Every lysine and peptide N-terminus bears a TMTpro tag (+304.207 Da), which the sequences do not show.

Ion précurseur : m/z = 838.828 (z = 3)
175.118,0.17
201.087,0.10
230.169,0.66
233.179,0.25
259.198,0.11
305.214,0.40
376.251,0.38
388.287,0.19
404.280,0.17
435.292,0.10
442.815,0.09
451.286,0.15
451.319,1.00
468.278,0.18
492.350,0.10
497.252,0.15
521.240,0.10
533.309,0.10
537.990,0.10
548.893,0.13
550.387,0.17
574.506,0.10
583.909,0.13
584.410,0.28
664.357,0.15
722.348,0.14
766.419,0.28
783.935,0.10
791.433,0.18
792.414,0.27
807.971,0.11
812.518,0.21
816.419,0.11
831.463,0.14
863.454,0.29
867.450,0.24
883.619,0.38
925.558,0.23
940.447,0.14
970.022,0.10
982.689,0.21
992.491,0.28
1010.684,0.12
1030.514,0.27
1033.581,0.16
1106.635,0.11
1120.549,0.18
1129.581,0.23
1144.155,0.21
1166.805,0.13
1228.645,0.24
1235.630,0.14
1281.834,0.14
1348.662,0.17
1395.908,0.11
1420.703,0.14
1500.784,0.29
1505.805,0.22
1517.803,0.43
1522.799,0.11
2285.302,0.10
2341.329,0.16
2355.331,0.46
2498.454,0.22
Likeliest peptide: ASSGGQAEQLDALVKK
Assignment confidence: confident
Runners-up: none found
Modified residues: only the fixed ones | Molecular formula: C91[13C]21H191N23[15N]6O34 | Share of listed intensity explained: 32% | Bond coverage: 11 of 15 | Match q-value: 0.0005 | Taxon: Mus musculus | Specificity: one end was not made by the enzyme | Order not fixed by the main ion series: S2-G5, A12-L13
Annotation:
305.214,tag ion
376.251,b1
435.292,a2
451.319,y1
583.909,y5^2
664.357,b5
792.414,b6
863.454,b7
883.619,y2
982.689,y3
992.491,b8
1120.549,b9
1166.805,y5
1281.834,y6
1348.662,b11

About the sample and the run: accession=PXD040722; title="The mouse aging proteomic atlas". Species: Mus musculus. Sample conditions: strain: C57BL/6J; genotype: wild type; mixed in run: ages 6, 15, 24 and 30 months. Digestion was done with trypsin. Tandem mass spectra were obtained on Orbitrap Fusion Lumos.